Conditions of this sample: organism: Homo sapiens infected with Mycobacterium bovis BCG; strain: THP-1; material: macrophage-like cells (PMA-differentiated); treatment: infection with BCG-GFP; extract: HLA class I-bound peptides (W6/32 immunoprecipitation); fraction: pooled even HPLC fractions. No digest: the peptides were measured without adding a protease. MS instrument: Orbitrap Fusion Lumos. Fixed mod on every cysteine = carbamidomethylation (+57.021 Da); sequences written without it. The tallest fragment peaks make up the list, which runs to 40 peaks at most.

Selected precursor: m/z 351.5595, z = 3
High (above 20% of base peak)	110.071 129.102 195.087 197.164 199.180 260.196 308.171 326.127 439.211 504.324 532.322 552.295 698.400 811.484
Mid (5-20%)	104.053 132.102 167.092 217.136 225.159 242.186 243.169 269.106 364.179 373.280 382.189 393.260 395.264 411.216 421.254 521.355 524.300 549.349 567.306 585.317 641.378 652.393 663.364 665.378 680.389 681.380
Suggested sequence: KIIGHMLKL, confident
Chemical formula: C49H89N13O10S; Precursor error: -0.9 ppm; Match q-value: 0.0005; Precursor neutral mass: 1051.657 Da
Fragment assignments: 104.05: imm(M) | 110.07: imm(H) | 132.10: y(1) | 167.09: int. GH-28 | 195.09: int. GH | 225.16: b(2)-17 | 242.19: b(2) | 243.17: y(2)-17 | 260.20: y(2) | 269.11: int. HM | 308.17: int. IGH | 326.13: int. GHM | 373.28: y(3) | 382.19: int. HML | 395.26: b(4)-17 | 421.25: int. IIGH | 439.21: int. IGHM | 504.32: y(4) | 521.36: a(5) | 532.32: b(5)-17 | 549.35: b(5) | 641.38: y(5) | 652.39: a(6) | 663.36: b(6)-17 | 680.39: b(6) | 681.38: y(6)-17 | 698.40: y(6) | 811.48: y(7)